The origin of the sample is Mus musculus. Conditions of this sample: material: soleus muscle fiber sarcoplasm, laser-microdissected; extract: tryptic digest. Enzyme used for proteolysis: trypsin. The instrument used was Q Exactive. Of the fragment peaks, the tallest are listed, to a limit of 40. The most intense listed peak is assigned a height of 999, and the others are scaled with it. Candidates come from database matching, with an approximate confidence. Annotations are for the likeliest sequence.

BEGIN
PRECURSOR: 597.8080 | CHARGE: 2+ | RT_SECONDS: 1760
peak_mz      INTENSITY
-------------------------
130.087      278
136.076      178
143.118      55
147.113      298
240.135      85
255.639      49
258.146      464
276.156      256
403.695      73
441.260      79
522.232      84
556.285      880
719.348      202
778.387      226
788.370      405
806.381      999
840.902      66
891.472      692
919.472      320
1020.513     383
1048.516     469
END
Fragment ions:
147.113 y1
276.156 y2
441.260 b3
556.285 b4
719.348 b5
806.381 b6
403.695 b6++
919.472 b7
1048.516 b8
130.087 y1-NH3
258.146 y2-H2O
788.370 b6-H2O
778.387 a6
891.472 a7
1020.513 a8
136.076 imm. Y
Likeliest peptide: (cam)-RLNDYSIEK [moderate, 65%]
Precursor neutral mass: 1193.601 Da